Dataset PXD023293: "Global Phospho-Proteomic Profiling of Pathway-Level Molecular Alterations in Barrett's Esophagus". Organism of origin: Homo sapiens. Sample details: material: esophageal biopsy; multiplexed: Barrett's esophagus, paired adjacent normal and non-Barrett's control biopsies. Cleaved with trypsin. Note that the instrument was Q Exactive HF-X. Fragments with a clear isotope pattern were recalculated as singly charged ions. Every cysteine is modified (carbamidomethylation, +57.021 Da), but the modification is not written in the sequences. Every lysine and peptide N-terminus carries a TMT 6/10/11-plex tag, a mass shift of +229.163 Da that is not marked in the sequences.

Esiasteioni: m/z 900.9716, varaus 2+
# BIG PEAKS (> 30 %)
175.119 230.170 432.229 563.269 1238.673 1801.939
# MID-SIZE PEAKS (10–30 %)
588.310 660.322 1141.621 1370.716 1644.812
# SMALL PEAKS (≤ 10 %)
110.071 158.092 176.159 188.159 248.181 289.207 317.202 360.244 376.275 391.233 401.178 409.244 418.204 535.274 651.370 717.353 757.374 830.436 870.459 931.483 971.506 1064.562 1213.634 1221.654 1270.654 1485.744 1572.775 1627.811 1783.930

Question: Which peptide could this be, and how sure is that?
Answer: SDMPPLTLEGIQDR
Estimated confidence: confident, 99%

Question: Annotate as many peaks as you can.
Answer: [(158.092, "y1-NH3"), (175.119, "y1"), (230.170, "whole tag"), (289.207, "a1"), (317.202, "b1"), (401.178, "y3-NH3"), (409.244, "int. PPLT"), (418.204, "y3"), (432.229, "b2"), (535.274, "a3"), (563.269, "b3"), (588.310, "y5"), (651.370, "int. PPLTLE"), (660.322, "b4"), (717.353, "y6"), (757.374, "b5"), (830.436, "y7"), (870.459, "b6"), (931.483, "y8"), (971.506, "b7"), (1141.621, "y10"), (1213.634, "b9"), (1221.654, "y11-NH3"), (1238.673, "y11"), (1270.654, "b10")]